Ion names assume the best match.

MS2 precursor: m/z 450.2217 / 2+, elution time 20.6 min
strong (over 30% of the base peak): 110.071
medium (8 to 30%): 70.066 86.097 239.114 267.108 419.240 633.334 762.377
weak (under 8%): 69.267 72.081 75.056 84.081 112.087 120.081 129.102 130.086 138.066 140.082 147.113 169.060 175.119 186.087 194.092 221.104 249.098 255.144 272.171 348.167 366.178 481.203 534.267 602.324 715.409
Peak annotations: imm. P 70.066, imm. V 72.081, imm. H 110.071, imm. R-NH3 112.087, imm. F 120.081, y1 175.119, a2 239.114, b2-H2O 249.098, y2-NH3 255.144, b2 267.108, y2 272.171, b3-H2O 348.167, b3 366.178, y3 419.240, b4 481.203, y4 534.267, y5 633.334, y6 762.377
Putative peptide: HEVDFPR (confidence 99%)
Molecular formula: C40H58N12O12
Matched intensity: 82%
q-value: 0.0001
Taxon: Escherichia coli

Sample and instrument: Sample: Escherichia coli. The protease here was trypsin. Note that the instrument was Q Exactive.